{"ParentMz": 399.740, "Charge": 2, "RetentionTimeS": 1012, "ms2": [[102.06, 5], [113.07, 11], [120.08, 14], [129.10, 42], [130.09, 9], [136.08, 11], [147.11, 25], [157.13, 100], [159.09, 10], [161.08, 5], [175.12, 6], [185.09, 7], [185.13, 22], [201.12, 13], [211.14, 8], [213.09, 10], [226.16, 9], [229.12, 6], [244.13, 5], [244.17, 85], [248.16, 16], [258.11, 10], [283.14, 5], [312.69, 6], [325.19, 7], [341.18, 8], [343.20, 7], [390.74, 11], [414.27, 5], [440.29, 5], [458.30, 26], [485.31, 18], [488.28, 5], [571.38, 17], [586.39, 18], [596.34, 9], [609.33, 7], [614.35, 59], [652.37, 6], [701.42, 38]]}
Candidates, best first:
1. AIEAGIPK - 0.99
Modifications: none; Chemical formula: C36H63N9O11; Explained intensity: 62%; Bond coverage: 5 of 7; Protein match: methylmalonyl-CoA mutase (Celly_0246, F0RH43); Location: 423-430; Stretches of unproven order: A1-I2, G5-I6
Peak assignments: imm. E = 102.06, y(1)-H2O+ = 129.10, y(1)-NH3+ = 130.09, y(1)+ = 147.11, a(2)+ = 157.13, b(2)+ = 185.13, internal IP = 211.14, y(2)-H2O+ = 226.16, y(2)+ = 244.17, internal EAG = 258.11, p-H2O++ = 390.74, y(4)+ = 414.27, y(5)+ = 485.31, y(6)-H2O+ = 596.34, y(6)+ = 614.35, b(7)+ = 652.37

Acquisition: The study's record names Cellulophaga lytica and Pseudosulfitobacter pseudonitzschiae. Sample details: material: cells from agar colonies; medium: RMAR agar (1.2% agar). Digestion of the proteins employed trypsin. Mass spectrometer Orbitrap Exploris 480, fragmentation HCD.